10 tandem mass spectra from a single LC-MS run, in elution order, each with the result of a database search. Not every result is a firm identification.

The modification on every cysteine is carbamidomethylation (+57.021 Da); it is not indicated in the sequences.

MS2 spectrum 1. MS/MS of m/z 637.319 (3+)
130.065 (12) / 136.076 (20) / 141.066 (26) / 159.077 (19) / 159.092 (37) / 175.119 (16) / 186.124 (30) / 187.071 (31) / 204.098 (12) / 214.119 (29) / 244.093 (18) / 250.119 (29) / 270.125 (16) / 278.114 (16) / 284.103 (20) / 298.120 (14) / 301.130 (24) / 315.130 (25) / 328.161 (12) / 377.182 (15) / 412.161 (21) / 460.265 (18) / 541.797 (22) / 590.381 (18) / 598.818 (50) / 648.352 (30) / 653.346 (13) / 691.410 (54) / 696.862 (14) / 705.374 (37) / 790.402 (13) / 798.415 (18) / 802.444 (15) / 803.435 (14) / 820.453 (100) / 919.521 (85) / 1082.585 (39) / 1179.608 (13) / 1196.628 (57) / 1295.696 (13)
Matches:
1. ADQWNVNYVETSAK(me2)TR | good
Modified residues: dimethylation on K14; Elemental formula: C83H128N24O28; Theoretical neutral mass: 1908.9330 Da; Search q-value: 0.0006; Protein: Ras-related protein Ral-A (Rala, P63321); Location: 146-161; Species: Mus musculus; Residues the ladder does not order: A1-D2, T11-T15
Labelled peaks:
| m/z | ion |
|---|---|
| 136.076 | immonium Y |
| 159.077 | a2+ |
| 159.092 | immonium W |
| 175.119 | y1+ |
| 186.124 | internal-NV-CO |
| 187.071 | b2+ |
| 214.119 | internal-NV |
| 244.093 | internal-DQ |
| 250.119 | internal-NY-CO |
| 278.114 | internal-NY |
| 301.130 | internal-WN |
| 315.130 | b3+ |
| 328.161 | internal-NVN |
| 377.182 | internal-VNY |
| 460.265 | y8++ |
| 541.797 | y9++ |
| 598.818 | y10++ |
| 648.352 | y11++ |
| 691.410 | y6+ |
| 696.862 | y12-NH3++ |
| 705.374 | y12++ |
| 798.415 | y13++ |
| 802.444 | y7-H2O+ |
| 820.453 | y7+ |
| 919.521 | y8+ |
| 1082.585 | y9+ |
| 1179.608 | y10-NH3+ |
| 1196.628 | y10+ |
| 1295.696 | y11+ |

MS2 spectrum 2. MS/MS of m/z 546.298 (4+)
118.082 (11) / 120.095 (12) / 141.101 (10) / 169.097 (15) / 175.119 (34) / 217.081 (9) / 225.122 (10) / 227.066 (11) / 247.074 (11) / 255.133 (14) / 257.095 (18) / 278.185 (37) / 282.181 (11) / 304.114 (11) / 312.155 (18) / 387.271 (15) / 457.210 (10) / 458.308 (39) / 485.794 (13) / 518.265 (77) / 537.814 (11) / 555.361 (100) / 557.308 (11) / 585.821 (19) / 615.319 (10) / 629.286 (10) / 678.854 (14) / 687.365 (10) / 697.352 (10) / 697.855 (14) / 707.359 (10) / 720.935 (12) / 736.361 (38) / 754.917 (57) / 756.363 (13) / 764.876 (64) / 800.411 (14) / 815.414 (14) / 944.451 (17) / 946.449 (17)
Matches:
1. DQDNK(me2)IAIK(me2)NCDGVPALVR | speculative
Labelled peaks:
| m/z | ion |
|---|---|
| 141.101 | internal-PA-CO |
| 169.097 | internal-PA |
| 175.119 | y1+ |
| 227.066 | b2-NH3+ |
| 278.185 | y5++ |
| 282.181 | internal-PAL |
| 387.271 | y3+ |
| 458.308 | y4+ |
| 555.361 | y5+ |
| 629.286 | b5+ |
| 678.854 | b11++ |
| 736.361 | b12++ |
| 756.363 | b13-NH3++ |
| 764.876 | b13++ |

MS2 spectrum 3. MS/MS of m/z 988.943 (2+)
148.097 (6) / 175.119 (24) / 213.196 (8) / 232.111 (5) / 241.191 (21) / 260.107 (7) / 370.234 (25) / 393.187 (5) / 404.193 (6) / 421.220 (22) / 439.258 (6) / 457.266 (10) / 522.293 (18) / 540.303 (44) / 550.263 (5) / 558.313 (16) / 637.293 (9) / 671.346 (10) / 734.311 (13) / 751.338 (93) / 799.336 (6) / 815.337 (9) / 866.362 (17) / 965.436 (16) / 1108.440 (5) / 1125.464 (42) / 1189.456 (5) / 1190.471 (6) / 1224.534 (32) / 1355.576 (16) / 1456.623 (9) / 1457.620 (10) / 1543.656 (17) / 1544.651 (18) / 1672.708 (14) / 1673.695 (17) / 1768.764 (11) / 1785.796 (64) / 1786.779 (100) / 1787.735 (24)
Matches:
1. (me2)-VLESTMVCVDNSEYM(ox)R | tentative
Labelled peaks:
| m/z | ion |
|---|---|
| 175.119 | y1+ |
| 213.196 | a2+ |
| 241.191 | b2+ |
| 370.234 | b3+ |
| 421.220 | y3-CH4SO+ |
| 439.258 | b4-H2O+ |
| 457.266 | b4+ |
| 540.303 | b5-H2O+ |
| 550.263 | y4-CH4SO+ |
| 558.313 | b5+ |
| 637.293 | y5-CH4SO+ |
| 671.346 | b6-H2O+ |
| 751.338 | y6-CH4SO+ |
| 815.337 | y6+ |
| 866.362 | y7-CH4SO+ |
| 965.436 | y8-CH4SO+ |
| 1125.464 | y9-CH4SO+ |
| 1189.456 | y9+ |
| 1224.534 | y10-CH4SO+ |
| 1355.576 | y11-CH4SO+ |
| 1456.623 | y12-CH4SO+ |
| 1457.620 | y12-CH4SO+ 13C |
| 1543.656 | y13-CH4SO+ |
| 1544.651 | y13-CH4SO+ 13C |

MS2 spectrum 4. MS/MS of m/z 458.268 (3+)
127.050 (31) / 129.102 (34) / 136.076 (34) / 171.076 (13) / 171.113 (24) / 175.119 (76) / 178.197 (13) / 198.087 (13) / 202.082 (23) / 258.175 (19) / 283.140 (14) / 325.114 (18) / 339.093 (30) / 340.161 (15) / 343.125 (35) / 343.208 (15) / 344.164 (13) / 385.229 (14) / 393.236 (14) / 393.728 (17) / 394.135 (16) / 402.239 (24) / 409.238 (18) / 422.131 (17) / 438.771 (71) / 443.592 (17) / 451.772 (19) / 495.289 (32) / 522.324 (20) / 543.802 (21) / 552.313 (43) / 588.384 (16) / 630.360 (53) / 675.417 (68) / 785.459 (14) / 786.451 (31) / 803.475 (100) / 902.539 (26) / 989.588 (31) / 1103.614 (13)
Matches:
1. IGVNSVQSASK(me2)VR | good
Modified residues: dimethylation on K11; Elemental formula: C58H105N19O19; Theoretical neutral mass: 1371.7834 Da; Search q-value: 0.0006; Protein: Pleckstrin and Sec7 domain containing 3 (Psd3, Q8C0E9); Location: 2-14; Species: Mus musculus; Residues the ladder does not order: A9-V12
Labelled peaks:
| m/z | ion |
|---|---|
| 171.113 | b2+ |
| 175.119 | y1+ |
| 202.082 | internal-NS |
| 393.236 | y7-H2O++ |
| 393.728 | y7-NH3++ |
| 402.239 | y7++ |
| 451.772 | y8++ |
| 495.289 | y9++ |
| 543.802 | y10-NH3++ |
| 552.313 | y10++ |
| 588.384 | y5+ |
| 630.360 | y12++ |
| 675.417 | y6+ |
| 785.459 | y7-H2O+ |
| 786.451 | y7-NH3+ |
| 803.475 | y7+ |
| 902.539 | y8+ |
| 989.588 | y9+ |
| 1103.614 | y10+ |

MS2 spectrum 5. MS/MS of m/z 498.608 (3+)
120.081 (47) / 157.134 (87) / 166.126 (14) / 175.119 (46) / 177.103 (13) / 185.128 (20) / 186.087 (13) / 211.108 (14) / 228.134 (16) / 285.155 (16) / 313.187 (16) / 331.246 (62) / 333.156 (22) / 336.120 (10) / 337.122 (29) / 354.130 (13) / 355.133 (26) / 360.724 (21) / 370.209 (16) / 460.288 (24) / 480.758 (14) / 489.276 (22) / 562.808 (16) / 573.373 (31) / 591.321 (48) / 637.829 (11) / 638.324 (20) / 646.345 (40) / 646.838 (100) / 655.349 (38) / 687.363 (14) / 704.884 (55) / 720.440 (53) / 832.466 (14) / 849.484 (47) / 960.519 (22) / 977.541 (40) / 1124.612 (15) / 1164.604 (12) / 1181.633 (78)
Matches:
1. (me2)-GVQGFQEFLEK(me2)R | good
Modified residues: dimethylation on the N-terminus and dimethylation on K11; Elemental formula: C69H108N18O19; Theoretical neutral mass: 1492.8038 Da; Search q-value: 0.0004; Protein: Constitutive coactivator of PPAR-gamma-like protein 2 (Fam120c, Q8C3F2); Location: 2-13; Species: Mus musculus; Residues the ladder does not order: none
Labelled peaks:
| m/z | ion |
|---|---|
| 120.081 | immonium F |
| 157.134 | a2+ |
| 166.126 | y2++ |
| 175.119 | y1+ |
| 185.128 | b2+ |
| 186.087 | internal-QG |
| 228.134 | internal-VQ |
| 285.155 | internal-VQG |
| 313.187 | b3+ |
| 331.246 | y2+ |
| 333.156 | internal-QGF |
| 360.724 | y5++ |
| 370.209 | b4+ |
| 460.288 | y3+ |
| 480.758 | y7-NH3++ |
| 489.276 | y7++ |
| 562.808 | y8++ |
| 573.373 | y4+ |
| 591.321 | y9++ |
| 646.345 | y10-H2O++ |
| 646.838 | y10-NH3++ |
| 655.349 | y10++ |
| 704.884 | y11++ |
| 720.440 | y5+ |
| 849.484 | y6+ |
| 960.519 | y7-NH3+ |
| 977.541 | y7+ |
| 1124.612 | y8+ |
| 1164.604 | y9-NH3+ |
| 1181.633 | y9+ |

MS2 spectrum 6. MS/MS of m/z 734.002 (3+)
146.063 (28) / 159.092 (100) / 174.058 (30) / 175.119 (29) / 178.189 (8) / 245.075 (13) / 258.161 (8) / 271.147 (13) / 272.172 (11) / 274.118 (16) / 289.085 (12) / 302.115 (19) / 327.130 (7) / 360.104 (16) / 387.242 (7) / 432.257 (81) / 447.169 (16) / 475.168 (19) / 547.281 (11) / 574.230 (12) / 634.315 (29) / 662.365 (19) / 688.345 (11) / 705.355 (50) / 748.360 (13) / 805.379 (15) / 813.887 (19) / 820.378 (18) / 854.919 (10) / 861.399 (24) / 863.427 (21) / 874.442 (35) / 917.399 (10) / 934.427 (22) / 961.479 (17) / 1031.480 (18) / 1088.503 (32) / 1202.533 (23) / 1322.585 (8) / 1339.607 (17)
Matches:
1. MDWVMK(but)HNGPNDASDGTVR | good
Modified residues: butyrylation on K6; Elemental formula: C92H142N28O31S2; Theoretical neutral mass: 2198.9837 Da; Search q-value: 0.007; Protein: Heterogeneous nuclear ribonucleoprotein H3 (Hnrnph3, D3Z3N4); Location: 1-19; Species: Mus musculus; Residues the ladder does not order: M1-K6, G16-V18
Labelled peaks:
| m/z | ion |
|---|---|
| 159.092 | immonium W |
| 175.119 | y1+ |
| 274.118 | internal-DW-CO |
| 302.115 | internal-DW |
| 327.130 | internal-PND |
| 432.257 | y4+ |
| 547.281 | y5+ |
| 634.315 | y6+ |
| 705.355 | y7+ |
| 820.378 | y8+ |
| 861.399 | b6+ |
| 917.399 | y9-NH3+ |
| 934.427 | y9+ |
| 1031.480 | y10+ |
| 1088.503 | y11+ |
| 1202.533 | y12+ |
| 1322.585 | y13-NH3+ |
| 1339.607 | y13+ |

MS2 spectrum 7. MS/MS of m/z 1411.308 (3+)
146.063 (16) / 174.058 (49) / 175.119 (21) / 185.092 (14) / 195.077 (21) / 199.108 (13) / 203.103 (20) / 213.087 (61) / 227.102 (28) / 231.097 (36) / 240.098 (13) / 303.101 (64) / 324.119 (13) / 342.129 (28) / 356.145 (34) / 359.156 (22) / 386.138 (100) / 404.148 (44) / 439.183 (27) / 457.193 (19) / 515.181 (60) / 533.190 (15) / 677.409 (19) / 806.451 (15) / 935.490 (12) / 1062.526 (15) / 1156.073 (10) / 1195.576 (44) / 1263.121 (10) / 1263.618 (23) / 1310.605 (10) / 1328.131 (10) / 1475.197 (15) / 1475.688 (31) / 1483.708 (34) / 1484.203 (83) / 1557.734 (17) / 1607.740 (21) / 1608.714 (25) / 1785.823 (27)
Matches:
1. (me2)-M(ox)ETEQPEETFPNTETNGEFGK(me2)RPAEDMEEEQAFK(me2)R | tentative
Labelled peaks:
| m/z | ion |
|---|---|
| 175.119 | y1+ |
| 677.409 | y5+ |
| 806.451 | y6+ |
| 935.490 | y7+ |
| 1062.526 | y17++ |
| 1195.576 | y9+ |
| 1263.121 | y21++ |
| 1263.618 | y21++ 13C |
| 1310.605 | y10+ |
| 1475.197 | y25-NH3++ |
| 1475.688 | y25-NH3++ 13C |
| 1483.708 | y25++ |
| 1484.203 | y25++ 13C |
| 1607.740 | y13+ |

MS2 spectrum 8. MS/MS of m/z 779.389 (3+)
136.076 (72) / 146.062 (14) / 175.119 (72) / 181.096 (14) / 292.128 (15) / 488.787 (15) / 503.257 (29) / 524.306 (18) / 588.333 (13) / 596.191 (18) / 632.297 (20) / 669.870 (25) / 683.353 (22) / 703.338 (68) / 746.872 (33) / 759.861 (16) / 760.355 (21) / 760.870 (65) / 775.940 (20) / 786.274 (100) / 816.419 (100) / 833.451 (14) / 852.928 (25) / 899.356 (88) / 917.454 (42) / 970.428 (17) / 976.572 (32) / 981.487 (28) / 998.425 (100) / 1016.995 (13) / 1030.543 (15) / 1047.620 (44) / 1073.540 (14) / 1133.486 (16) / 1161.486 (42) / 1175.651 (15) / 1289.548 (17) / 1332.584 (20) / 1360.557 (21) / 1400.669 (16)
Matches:
1. MDDR(me2)EDLVYQAK(me2)LAEQAER | speculative
Labelled peaks:
| m/z | ion |
|---|---|
| 136.076 | immonium Y |
| 175.119 | y1+ |
| 503.257 | y4+ |
| 632.297 | y5+ |
| 703.338 | y6+ |
| 760.870 | b12++ |
| 816.419 | y7+ |
| 852.928 | b14++ |
| 917.454 | b15++ |
| 981.487 | b16++ |
| 1016.995 | b17++ |

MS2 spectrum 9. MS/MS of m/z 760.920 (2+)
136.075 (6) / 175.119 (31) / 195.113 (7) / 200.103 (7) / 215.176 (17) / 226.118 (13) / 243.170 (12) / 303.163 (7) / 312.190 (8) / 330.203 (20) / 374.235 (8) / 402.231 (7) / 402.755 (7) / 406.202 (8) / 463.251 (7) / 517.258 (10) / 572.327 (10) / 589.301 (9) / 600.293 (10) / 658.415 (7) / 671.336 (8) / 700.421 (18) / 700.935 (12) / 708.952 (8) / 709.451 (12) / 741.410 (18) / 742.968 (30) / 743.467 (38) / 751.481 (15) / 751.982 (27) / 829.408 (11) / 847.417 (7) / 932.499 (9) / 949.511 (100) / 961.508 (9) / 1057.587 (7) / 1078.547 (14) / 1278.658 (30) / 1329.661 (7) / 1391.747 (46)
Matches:
1. (me2)-TLSLEPGASLYVSR | tentative
Labelled peaks:
| m/z | ion |
|---|---|
| 136.075 | immonium Y |
| 175.119 | y1+ |
| 215.176 | a2+ |
| 226.118 | internal-PGA |
| 243.170 | b2+ |
| 312.190 | b3-H2O+ |
| 330.203 | b3+ |
| 463.251 | internal-SLYV |
| 572.327 | b5+ |
| 589.301 | internal-PGASLY |
| 949.511 | y9+ |
| 1078.547 | y10+ |
| 1278.658 | y12+ |
| 1391.747 | y13+ |

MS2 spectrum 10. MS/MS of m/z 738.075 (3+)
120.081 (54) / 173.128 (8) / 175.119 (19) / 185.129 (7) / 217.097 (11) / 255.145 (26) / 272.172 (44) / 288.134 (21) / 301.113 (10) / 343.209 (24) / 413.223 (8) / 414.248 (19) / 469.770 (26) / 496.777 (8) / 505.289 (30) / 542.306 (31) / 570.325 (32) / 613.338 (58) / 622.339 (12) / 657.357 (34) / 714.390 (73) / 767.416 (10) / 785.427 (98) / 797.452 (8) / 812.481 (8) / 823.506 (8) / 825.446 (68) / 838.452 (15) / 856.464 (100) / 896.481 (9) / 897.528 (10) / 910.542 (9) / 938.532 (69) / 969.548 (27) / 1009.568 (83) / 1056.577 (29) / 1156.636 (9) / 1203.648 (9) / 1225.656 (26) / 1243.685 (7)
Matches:
1. DANIK(me2)SPALAFSLAATAQAAPR | good
Modified residues: dimethylation on K5; Elemental formula: C98H162N28O30; Theoretical neutral mass: 2211.2012 Da; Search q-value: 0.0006; Protein: KH domain-containing RNA-binding protein QKI (Qki, Q9QYS9); Location: 206-227; Species: Mus musculus; Residues the ladder does not order: D1-N3, I4-K5, P7-A8
Labelled peaks:
| m/z | ion |
|---|---|
| 120.081 | immonium F |
| 175.119 | y1+ |
| 185.129 | internal-AL |
| 255.145 | y2-NH3+ |
| 272.172 | y2+ |
| 301.113 | b3+ |
| 343.209 | y3+ |
| 413.223 | b8++ |
| 414.248 | y4+ |
| 469.770 | b9++ |
| 496.777 | b10-NH3++ |
| 505.289 | b10++ |
| 542.306 | y5+ |
| 570.325 | b5+ |
| 613.338 | y6+ |
| 622.339 | b12++ |
| 657.357 | b6+ |
| 714.390 | y7+ |
| 767.416 | y8-H2O+ |
| 785.427 | y8+ |
| 797.452 | a8+ |
| 825.446 | b8+ |
| 838.452 | y9-H2O+ |
| 856.464 | y9+ |
| 910.542 | a9+ |
| 938.532 | b9+ |
| 969.548 | y10+ |
| 1009.568 | b10+ |
| 1056.577 | y11+ |
| 1156.636 | b11+ |
| 1203.648 | y12+ |
| 1225.656 | b12-H2O+ |

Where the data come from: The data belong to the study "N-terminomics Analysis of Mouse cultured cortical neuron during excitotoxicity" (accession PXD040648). Organism: Mus musculus. Conditions of this sample: strain: C57BL/6; material: primary cortical neurons (embryonic, 7 days in vitro); medium: neurobasal medium with B27; extract: N-terminal peptide enrichment (TAILS); fraction: fraction 1. The sample was digested using trypsin. The fragmentation method was HCD, and the measurements were made on LTQ Orbitrap.